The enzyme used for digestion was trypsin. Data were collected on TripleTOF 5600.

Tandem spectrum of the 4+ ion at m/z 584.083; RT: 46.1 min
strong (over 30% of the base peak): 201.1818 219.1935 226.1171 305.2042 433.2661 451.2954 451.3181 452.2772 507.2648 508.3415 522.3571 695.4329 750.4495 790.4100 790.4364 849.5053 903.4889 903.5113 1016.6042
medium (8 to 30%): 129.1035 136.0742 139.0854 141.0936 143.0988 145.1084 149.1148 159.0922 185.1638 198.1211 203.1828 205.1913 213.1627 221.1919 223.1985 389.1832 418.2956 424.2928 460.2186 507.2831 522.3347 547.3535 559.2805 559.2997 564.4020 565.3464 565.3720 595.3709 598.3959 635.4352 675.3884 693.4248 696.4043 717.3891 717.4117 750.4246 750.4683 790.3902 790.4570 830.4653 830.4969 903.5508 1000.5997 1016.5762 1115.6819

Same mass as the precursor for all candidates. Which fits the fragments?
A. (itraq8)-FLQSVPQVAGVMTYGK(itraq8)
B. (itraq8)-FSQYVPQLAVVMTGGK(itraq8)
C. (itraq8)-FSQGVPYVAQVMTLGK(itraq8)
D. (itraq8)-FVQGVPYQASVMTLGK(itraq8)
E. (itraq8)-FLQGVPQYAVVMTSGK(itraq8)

E; (itraq8)-FLQGVPQYAVVMTSGK(itraq8).

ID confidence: almost certain, 99%
Assignments: 452.2772 b1, 451.3181 y1, 750.4495 b4, 849.5053 b5, 508.3415 y2, 565.3720 b2, 460.2186 internal PQYA, 389.1832 internal PQY, 693.4248 b3, 136.0742 immonium Y, 595.3709 y3, 424.2928 a1, 547.3535 b2-H2O